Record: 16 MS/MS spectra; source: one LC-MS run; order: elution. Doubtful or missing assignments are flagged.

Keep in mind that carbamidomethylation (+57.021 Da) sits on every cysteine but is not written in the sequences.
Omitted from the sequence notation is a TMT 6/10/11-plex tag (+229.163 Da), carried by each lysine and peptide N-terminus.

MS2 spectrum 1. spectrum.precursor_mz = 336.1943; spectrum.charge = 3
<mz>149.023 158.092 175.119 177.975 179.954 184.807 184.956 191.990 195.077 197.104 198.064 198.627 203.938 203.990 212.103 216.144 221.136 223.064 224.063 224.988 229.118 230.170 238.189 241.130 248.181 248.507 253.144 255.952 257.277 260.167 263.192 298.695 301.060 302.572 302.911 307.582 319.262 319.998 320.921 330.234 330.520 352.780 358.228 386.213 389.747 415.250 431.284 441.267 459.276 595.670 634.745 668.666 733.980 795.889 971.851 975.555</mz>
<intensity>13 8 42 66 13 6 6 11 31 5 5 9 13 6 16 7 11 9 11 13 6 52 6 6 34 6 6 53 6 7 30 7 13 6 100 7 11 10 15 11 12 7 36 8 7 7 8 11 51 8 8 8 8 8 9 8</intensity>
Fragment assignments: nothing assigned
Leading candidate: not identified
Observed mass: 1005.561 Da

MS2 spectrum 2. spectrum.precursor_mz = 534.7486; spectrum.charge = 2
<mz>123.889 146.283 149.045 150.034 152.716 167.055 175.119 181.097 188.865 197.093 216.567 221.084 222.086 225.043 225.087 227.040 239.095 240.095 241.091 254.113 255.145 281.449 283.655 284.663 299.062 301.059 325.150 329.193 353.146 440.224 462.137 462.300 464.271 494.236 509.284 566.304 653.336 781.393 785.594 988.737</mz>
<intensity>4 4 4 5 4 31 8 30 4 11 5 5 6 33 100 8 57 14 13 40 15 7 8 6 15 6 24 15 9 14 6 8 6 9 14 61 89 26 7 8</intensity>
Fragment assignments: nothing assigned
Leading candidate: unidentified
Observed mass: 1067.483 Da

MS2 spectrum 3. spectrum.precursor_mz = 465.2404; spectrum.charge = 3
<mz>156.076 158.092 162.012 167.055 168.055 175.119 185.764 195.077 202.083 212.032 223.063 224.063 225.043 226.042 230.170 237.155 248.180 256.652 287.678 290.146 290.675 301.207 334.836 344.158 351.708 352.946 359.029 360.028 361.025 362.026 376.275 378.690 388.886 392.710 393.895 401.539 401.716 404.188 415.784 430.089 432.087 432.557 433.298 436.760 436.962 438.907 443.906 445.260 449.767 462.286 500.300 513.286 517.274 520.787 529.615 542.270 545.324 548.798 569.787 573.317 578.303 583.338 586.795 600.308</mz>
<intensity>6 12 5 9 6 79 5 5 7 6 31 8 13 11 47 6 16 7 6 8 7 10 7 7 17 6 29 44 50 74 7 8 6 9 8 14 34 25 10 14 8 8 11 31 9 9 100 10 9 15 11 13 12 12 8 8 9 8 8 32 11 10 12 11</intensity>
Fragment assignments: nothing assigned
Leading candidate: not identified
Observed mass: 1392.699 Da

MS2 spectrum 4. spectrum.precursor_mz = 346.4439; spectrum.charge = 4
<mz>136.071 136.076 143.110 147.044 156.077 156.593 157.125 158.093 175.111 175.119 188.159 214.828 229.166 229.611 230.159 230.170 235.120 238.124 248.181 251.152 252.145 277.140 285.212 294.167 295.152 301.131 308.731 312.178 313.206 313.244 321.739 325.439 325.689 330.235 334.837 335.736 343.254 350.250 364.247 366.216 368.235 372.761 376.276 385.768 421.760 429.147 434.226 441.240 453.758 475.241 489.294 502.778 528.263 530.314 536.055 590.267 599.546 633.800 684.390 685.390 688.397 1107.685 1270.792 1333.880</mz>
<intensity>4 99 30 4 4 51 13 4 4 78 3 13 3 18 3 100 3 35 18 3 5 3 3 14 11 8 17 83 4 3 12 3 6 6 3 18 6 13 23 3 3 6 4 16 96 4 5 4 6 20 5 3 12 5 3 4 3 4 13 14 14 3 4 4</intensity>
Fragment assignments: nothing assigned
Leading candidate: none found
Observed mass: 1381.746 Da

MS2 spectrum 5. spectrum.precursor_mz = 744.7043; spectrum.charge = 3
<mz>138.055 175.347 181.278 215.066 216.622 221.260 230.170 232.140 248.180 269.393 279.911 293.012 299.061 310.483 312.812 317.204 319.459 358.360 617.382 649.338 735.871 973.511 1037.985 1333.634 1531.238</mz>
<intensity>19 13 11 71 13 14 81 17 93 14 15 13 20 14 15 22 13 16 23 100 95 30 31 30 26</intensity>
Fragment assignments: nothing assigned
Leading candidate: no confident match
Observed mass: 2231.091 Da

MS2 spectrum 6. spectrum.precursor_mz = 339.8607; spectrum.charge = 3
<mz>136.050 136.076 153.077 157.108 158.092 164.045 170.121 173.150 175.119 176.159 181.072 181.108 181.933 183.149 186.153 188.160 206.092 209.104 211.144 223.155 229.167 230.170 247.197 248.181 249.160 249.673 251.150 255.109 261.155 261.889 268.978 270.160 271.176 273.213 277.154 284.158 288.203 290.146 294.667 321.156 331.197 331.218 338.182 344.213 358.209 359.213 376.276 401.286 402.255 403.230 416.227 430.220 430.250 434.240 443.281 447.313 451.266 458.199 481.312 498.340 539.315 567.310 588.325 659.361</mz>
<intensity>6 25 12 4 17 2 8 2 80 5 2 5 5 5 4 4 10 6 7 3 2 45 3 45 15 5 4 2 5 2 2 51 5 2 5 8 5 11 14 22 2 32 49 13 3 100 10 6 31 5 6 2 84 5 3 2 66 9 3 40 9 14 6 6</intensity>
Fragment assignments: nothing assigned
Leading candidate: unassigned
Observed mass: 1016.560 Da

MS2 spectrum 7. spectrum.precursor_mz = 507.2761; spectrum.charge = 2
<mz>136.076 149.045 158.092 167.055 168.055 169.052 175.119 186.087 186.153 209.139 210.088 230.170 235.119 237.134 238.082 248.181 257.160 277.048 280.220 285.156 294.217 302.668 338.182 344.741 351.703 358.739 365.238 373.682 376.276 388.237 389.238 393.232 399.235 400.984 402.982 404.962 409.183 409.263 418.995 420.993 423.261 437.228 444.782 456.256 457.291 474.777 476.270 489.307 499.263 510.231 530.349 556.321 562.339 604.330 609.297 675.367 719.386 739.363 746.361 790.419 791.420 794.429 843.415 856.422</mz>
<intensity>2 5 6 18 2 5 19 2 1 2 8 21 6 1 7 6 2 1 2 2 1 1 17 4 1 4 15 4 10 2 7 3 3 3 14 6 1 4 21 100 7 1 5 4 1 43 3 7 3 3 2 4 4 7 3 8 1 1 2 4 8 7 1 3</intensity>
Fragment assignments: nothing assigned
Leading candidate: no confident match
Observed mass: 1012.538 Da

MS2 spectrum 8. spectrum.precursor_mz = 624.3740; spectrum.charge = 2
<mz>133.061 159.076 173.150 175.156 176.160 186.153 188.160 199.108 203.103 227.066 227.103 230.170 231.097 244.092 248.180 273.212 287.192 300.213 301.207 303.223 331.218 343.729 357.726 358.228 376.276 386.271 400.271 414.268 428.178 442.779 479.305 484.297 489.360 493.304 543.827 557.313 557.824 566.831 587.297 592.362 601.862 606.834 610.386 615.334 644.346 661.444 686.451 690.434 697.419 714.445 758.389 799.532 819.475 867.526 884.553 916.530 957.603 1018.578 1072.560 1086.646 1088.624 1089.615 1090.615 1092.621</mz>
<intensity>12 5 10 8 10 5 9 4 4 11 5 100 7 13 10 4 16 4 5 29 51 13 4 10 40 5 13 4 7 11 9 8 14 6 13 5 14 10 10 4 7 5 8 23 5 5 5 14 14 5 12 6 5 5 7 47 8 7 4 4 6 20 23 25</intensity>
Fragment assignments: 376.276 [y1], 489.360 [y2], 690.434 [y4], 819.475 [y5], 916.530 [y6], 331.218 [b1], 557.313 [b3], 644.346 [b4], 758.389 [b5], 303.223 [a1], 400.271 [a2], 428.178 [internal-PESN], 230.170 [tag ion]
Leading candidate: TPESNIK isolated at M+1
Conf.: 90%
Observed mass: 1246.733 Da (M+1 peak)

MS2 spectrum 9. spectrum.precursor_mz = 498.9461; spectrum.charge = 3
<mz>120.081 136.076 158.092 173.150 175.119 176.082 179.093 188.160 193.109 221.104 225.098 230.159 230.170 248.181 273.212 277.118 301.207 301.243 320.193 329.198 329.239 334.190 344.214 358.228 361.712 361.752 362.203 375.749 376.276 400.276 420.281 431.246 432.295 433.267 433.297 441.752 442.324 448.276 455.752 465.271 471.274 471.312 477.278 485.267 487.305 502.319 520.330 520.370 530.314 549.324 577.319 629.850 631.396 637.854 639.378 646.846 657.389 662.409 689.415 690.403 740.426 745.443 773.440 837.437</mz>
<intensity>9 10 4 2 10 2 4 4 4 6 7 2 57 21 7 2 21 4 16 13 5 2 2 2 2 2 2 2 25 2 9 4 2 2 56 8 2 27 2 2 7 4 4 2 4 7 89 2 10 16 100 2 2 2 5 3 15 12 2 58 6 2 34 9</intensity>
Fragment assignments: nothing assigned
Leading candidate: unidentified
Observed mass: 1493.816 Da

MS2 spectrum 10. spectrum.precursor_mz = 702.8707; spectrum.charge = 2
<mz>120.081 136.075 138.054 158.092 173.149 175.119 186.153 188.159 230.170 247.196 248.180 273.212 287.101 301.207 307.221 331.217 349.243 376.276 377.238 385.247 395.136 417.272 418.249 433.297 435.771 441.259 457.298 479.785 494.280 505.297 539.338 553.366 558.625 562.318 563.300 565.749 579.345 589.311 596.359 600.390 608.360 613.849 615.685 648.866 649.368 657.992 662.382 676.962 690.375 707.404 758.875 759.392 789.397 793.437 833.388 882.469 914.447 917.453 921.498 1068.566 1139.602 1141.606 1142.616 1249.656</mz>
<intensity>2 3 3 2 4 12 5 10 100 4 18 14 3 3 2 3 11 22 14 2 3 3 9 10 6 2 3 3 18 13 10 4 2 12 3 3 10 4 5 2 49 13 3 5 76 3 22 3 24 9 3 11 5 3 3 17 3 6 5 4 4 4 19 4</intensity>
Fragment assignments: nothing assigned
Leading candidate: none found
Observed mass: 1403.727 Da

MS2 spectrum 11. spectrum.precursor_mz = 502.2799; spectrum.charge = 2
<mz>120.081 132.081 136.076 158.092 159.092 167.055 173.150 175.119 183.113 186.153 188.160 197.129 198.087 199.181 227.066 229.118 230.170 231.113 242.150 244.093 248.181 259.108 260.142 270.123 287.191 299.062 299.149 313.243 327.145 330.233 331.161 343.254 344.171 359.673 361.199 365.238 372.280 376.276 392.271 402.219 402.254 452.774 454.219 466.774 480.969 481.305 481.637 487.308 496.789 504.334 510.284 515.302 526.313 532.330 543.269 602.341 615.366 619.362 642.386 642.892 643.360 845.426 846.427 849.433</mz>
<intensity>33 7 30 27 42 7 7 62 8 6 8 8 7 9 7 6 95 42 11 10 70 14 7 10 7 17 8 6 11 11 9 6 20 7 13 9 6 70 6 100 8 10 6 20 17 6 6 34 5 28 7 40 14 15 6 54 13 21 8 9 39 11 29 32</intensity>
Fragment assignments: nothing assigned
Leading candidate: no confident match
Observed mass: 1002.545 Da

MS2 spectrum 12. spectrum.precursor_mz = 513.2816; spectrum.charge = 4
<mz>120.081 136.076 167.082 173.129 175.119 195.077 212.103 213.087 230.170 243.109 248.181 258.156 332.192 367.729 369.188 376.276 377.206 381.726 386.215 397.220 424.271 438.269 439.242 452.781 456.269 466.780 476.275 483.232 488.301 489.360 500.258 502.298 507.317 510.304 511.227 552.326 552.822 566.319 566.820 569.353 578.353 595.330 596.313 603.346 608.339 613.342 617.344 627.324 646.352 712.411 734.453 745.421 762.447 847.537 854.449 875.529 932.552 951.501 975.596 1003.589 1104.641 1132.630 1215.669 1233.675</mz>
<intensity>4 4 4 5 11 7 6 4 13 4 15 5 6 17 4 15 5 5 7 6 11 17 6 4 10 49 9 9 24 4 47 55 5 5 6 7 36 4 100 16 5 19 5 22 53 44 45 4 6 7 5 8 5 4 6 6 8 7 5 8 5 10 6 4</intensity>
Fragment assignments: nothing assigned
Leading candidate: unassigned
Observed mass: 2049.097 Da

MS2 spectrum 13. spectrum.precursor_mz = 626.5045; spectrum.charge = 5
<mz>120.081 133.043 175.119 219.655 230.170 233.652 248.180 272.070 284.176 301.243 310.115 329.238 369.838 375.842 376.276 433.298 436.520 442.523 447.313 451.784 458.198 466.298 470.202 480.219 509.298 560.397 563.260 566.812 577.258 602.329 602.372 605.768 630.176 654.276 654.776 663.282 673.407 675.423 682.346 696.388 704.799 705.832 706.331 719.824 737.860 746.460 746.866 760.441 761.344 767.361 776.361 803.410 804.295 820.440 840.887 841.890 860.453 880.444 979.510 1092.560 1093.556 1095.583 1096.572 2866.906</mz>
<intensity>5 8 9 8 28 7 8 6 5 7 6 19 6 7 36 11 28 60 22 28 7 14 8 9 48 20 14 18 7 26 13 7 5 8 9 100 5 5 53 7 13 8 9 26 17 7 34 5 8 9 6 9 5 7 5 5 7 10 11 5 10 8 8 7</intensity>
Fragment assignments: nothing assigned
Leading candidate: unassigned
Observed mass: 3127.486 Da

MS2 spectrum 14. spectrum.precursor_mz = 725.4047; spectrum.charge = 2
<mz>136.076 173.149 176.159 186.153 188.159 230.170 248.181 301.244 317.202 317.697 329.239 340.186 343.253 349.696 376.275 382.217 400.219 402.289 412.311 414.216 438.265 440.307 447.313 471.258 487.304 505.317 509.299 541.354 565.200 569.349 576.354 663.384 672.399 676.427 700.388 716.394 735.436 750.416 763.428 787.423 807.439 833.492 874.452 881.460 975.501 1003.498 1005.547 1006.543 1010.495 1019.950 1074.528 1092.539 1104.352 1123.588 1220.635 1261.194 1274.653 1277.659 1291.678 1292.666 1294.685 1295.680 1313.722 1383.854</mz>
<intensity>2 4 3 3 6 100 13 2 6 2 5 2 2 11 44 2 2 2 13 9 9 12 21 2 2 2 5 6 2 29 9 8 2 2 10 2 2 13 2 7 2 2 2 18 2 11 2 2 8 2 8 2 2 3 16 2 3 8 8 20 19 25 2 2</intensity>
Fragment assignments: 376.275 [y1], 447.313 [y2], 576.354 [y3], 663.384 [y4], 750.416 [y5], 881.460 [y6], 1010.495 [y7], 1123.588 [y8], 440.307 [b2], 569.349 [b3], 700.388 [b4], 787.423 [b5], 874.452 [b6], 1003.498 [b7], 1074.528 [b8], 412.311 [a2], 541.354 [a3], 672.399 [a4], 975.501 [a7], 716.394 [prec-H2O++], 230.170 [tag ion]
Leading candidate: PLEMSSEAK
Conf.: 90%
Observed mass: 1448.795 Da

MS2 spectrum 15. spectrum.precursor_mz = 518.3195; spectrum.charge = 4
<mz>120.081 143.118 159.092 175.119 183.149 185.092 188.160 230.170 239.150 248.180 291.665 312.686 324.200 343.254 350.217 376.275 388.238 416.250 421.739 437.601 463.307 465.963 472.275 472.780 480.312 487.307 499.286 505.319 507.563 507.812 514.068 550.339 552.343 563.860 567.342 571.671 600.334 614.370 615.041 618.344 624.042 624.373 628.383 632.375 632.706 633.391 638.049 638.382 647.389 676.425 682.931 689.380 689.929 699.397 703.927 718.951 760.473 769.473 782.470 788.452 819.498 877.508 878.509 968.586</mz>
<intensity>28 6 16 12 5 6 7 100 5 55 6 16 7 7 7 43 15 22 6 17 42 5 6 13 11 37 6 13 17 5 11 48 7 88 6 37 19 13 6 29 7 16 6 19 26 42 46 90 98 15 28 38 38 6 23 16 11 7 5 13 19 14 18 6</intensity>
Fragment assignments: 376.275 [y1], 463.307 [y2], 550.339 [y3], 647.389 [y4], 324.200 [y4++], 760.473 [y5], 563.860 [y8++], 552.343 [y13+++], 416.250 [b1], 618.344 [b3], 689.380 [b4], 788.452 [b5], 472.780 [b6++], 437.601 [b9+++], 682.931 [y10-NH3++], 819.498 [y13-NH3++], 499.286 [b2-H2O], 600.334 [b3-H2O], 703.927 [b10-NH3++], 514.068 [prec-NH3++++], 185.092 [internal-PS], 159.092 [imm W], 230.170 [tag ion]
Leading candidate: WTTAVRPLRLPSSK
Conf.: 99%
Source protein: Granzyme H (GZMH, P20718) | Location: 120-133 | Observed mass: 2069.249 Da

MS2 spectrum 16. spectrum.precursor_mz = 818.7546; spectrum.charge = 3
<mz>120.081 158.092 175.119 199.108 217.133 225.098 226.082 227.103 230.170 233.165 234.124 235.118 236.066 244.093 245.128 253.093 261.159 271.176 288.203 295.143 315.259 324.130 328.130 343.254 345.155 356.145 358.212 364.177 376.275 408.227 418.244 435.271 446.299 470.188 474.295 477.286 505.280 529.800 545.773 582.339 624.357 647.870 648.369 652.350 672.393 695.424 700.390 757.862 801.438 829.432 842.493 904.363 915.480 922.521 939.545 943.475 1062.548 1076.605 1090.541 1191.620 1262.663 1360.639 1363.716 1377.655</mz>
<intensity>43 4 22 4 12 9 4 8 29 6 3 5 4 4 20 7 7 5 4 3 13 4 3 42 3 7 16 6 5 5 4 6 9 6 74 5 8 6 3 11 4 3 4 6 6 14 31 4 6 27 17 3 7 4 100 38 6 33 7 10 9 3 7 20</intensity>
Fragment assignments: nothing assigned
Leading candidate: no confident match
Observed mass: 2453.242 Da

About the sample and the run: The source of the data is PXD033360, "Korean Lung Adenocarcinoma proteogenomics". The biological source of the sample is Homo sapiens. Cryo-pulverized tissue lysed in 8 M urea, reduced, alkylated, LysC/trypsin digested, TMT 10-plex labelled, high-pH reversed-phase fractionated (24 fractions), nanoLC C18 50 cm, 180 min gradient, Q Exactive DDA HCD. Conditions of this sample: material: lung tissue; clinical group: never-smoker lung adenocarcinoma without EGFR or ALK alteration; extract: tryptic peptides, high-pH reversed-phase fraction, global proteome; fraction: 10. Peptides were produced with trypsin as the protease. The spectra come from Q Exactive, and fragmentation was by HCD.